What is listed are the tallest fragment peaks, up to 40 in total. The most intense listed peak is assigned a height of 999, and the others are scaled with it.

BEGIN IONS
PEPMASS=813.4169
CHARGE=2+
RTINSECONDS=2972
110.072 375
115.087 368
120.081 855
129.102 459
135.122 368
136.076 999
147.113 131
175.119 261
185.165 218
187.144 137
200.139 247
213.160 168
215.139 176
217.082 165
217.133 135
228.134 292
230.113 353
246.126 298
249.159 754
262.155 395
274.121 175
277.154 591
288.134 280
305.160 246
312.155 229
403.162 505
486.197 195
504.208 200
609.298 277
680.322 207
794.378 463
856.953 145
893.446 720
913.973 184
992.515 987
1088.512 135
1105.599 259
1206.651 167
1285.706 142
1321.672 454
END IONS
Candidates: {"FR[Deamidated]DTIVVNAGETFR": 0.90}
Chemical formula: C72H112N20O23
Bonds covered: 8 of 13
Species: Mus musculus
Precursor neutral mass: 1624.819 Da
Order not fixed by the main ion series: F1-R2, N8-A9, G10-F13
Ion assignments:
ion	m/z
imm. F	120.08
y(1)	175.12
internal IV-CO	185.17
internal TI-CO	187.14
internal IV	213.16
internal TI	215.14
internal DT	217.08
b(2)-NH3	288.13
b(2)	305.16
b(3)-NH3	403.16
b(4)-NH3	504.21
y(5)	609.30
y(7)	794.38
y(8)	893.45
y(9)	992.52
y(10)	1105.60
y(11)	1206.65
y(12)	1321.67

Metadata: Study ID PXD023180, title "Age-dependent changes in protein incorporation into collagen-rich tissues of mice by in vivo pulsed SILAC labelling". The analysed material came from Mus musculus. Sample details: treatment: pulsed SILAC heavy lysine diet. Proteins were digested with trypsin. The experiment used HCD for fragmentation.